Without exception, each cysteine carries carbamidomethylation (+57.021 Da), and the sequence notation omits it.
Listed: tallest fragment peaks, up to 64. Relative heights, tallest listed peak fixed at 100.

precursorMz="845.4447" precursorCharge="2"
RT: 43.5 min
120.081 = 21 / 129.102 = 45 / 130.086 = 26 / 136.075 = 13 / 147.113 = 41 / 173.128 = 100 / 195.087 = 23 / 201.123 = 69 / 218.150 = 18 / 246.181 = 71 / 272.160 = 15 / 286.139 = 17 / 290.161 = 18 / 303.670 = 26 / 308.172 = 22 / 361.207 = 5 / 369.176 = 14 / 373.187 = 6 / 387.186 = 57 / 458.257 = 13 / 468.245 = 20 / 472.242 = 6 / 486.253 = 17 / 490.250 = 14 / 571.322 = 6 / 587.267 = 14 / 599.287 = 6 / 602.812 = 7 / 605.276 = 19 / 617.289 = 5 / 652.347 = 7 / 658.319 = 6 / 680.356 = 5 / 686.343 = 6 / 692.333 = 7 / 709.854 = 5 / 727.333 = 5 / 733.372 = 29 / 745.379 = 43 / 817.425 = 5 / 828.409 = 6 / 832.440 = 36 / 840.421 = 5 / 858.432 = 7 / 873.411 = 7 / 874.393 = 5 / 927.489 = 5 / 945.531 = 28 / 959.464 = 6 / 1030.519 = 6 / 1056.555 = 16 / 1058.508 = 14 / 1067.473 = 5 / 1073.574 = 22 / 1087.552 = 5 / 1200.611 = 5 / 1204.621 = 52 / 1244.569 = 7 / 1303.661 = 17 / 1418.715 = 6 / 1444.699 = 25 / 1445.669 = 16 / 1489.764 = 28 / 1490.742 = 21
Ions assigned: 173.128 -> a2, 246.181 -> y2, 201.123 -> b2, 387.186 -> b4, 1204.621 -> y10, 129.102 -> y1-18, 745.379 -> y13^2, 147.113 -> y1, 832.440 -> y7, 733.372 -> y6, 945.531 -> y8, 1489.764 -> y13, 130.086 -> y1-17, 1444.699 -> b13, 1073.574 -> y9, 468.245 -> b5-18, 605.276 -> y5, 486.253 -> b5, 286.139 -> int VAD, 1056.555 -> y9-17, 272.160 -> b3, 369.176 -> b4-18, 587.267 -> y5-18, 490.250 -> y4, 458.257 -> a5, 652.347 -> y11^2, 602.812 -> y10^2, 858.432 -> b8, 1418.715 -> y12, 599.287 -> b6-18, 373.187 -> int MQL, 472.242 -> y4-18, 1200.611 -> b11, 361.207 -> y3, 617.289 -> b6, 709.854 -> y12^2, 727.333 -> b7-18, 840.421 -> b8-18
Sequence: TVADVMQLVKDEDVK
How sure: secure, 99%
Formula: C72H124N18O26S; Monoisotopic mass: 1688.8655 Da; Explained intensity: 75%; Backbone bonds with an ion: 13 of 14; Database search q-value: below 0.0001; Precursor neutral mass: 1688.875 Da; Order not shown by the fragments: T1-V2

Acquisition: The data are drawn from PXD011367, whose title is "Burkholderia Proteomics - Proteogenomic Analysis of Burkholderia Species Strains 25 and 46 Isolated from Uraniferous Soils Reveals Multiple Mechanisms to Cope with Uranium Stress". Biological source: Burkholderia sp. H5.7(2011). Recorded for this sample: strain: SRS-46; genome: SAMN08567954; material: cells; treatment: uranyl nitrate; dose: 1000 µM uranium; time: 1 day; medium: 4 M medium with 0.04% yeast extract. Peptides were produced with trypsin as the protease. What were the spectra measured on? Q Exactive.